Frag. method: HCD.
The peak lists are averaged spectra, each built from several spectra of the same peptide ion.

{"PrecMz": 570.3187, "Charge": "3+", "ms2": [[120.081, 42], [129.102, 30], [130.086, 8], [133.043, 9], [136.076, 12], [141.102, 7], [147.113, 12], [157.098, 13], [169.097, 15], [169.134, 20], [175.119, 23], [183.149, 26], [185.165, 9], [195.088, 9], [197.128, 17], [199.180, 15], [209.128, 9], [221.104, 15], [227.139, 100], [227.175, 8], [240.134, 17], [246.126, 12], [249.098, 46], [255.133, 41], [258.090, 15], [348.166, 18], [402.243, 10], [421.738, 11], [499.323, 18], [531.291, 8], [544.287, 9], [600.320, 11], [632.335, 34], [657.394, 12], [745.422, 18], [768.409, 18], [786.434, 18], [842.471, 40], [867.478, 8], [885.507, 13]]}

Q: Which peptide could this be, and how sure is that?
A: KTPC[Carbamidomethyl]IPAVPLTELNR, probability 0.99

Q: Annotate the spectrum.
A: y1 = 175.12 | y3 = 402.24 | y4 = 531.29 | y5 = 632.34 | y6 = 745.42 | y7 = 842.47 | y7²⁺ = 421.74 | b5 = 600.32 | b7 = 768.41 | b8 = 867.48 | imm. C(cam) = 133.04

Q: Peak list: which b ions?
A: b5, b7 and b8.

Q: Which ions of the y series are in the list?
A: y1, y3, y4, y5, y6 and y7.

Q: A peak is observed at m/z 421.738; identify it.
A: m/z: 421.738 | Ion: y7²⁺ | Description: the last 7 residues (PLTELNR), charge 2+